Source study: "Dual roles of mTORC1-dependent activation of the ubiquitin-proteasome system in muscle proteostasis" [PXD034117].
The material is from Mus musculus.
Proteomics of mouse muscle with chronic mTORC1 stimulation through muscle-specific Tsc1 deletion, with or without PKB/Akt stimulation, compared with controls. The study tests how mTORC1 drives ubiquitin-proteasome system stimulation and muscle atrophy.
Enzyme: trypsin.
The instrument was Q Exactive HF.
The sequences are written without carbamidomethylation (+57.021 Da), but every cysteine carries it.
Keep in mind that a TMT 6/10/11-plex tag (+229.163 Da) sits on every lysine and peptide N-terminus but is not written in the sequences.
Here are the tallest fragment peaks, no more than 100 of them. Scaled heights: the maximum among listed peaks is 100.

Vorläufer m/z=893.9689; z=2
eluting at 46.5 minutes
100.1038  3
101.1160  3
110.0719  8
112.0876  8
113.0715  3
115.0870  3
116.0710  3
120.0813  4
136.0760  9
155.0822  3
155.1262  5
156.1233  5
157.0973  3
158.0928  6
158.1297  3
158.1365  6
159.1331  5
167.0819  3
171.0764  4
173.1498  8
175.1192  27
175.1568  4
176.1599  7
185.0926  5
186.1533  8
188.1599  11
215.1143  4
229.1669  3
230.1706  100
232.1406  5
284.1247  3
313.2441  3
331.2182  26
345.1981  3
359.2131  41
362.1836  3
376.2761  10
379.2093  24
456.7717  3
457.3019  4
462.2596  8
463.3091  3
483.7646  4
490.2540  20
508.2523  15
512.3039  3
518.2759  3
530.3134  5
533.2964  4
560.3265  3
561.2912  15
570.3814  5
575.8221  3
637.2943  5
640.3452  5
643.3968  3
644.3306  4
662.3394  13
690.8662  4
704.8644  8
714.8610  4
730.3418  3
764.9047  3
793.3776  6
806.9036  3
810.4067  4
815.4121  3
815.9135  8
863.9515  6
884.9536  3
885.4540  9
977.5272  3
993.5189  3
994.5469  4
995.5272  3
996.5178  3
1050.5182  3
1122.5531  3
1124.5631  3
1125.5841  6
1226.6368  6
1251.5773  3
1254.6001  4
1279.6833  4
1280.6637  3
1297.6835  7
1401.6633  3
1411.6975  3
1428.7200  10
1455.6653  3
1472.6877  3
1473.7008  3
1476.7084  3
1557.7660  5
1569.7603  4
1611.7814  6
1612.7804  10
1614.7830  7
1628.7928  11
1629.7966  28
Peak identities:
mz,ion
175.1192,y1
232.1406,y2
379.2093,y3
508.2523,y4
637.2943,y5
994.5469,y6
1125.5841,y7
1226.6368,y8
1297.6835,y9
1428.7200,y10
714.8610,y10^2
359.2131,b1
490.2540,b2
561.2912,b3
662.3394,b4
793.3776,b5
575.8221,b6^2
1279.6833,b7
640.3452,b7^2
704.8644,b8^2
806.9036,b10^2
158.0928,y1-NH3
215.1143,y2-NH3
362.1836,y3-NH3
977.5272,y6-NH3
1411.6975,y10-NH3
644.3306,b4-H2O
331.2182,a1
462.2596,a2
533.2964,a3
884.9536,prec-H2O^2
885.4540,prec-NH3^2
112.0876,imm(R-NH3)
120.0813,imm(F)
230.1706,whole tag
Peptide: EMATMKEEFGR (high, 99%)
Mods: only the fixed ones
Theoretical neutral mass: 1785.9159 Da
Protein match: Myosin-7 (Myh7, Q91Z83)
Protein positions: 848-858
Observed mass: 1785.923 Da